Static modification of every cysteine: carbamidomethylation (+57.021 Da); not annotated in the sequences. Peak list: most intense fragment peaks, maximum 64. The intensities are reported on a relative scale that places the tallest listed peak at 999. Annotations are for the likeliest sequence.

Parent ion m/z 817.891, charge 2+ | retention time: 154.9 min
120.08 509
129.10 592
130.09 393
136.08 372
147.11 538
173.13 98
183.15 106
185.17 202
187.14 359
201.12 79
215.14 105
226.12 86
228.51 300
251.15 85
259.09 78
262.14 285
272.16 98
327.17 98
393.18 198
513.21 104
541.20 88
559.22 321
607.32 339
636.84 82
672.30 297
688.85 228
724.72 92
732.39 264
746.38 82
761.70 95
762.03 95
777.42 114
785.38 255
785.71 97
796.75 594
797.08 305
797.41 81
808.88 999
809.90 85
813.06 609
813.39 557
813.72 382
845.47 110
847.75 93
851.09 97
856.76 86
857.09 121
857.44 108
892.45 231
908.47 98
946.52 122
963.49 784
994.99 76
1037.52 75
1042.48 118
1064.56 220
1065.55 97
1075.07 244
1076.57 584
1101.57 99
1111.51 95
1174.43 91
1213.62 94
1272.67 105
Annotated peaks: precursor-18^2 = 808.88; y9 = 963.49; y1-18 = 129.10; y10 = 1076.57; y1 = 147.11; y1-17 = 130.09; imm Y = 136.08; y11^2 = 607.32; b4 = 559.22; b5 = 672.30; y2 = 262.14; y8 = 892.45; y12^2 = 688.85; y3 = 393.18; b9 = 1042.48; y7 = 777.42; int(SL-28) = 173.13; int(LAS) = 272.16; b10-18 = 1111.51; y11 = 1213.62; b4-18 = 541.20; int(HL) = 251.15; int(SL) = 201.12; b2 = 259.09
Proposed sequence: EEYHLADLASLMDK (almost certain)
Chemical formula: C71H111N17O25S; Bond coverage: 10 of 13; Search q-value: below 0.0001; From protein: Small ribosomal subunit protein mS27 (Mrps27, Q8BK72); Residues: 46-59; Protein's organism: Mus musculus; Residues whose order the peaks leave open: L8-A9, S10-L11

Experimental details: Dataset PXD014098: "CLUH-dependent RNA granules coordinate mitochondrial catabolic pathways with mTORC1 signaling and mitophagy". Sample species: Mus musculus. Sample details: material: primary hepatocytes; genotype: liver-specific Cluh knockout. The proteins underwent trypsin digestion. The instrument was Q Exactive, and the fragmentation method was HCD.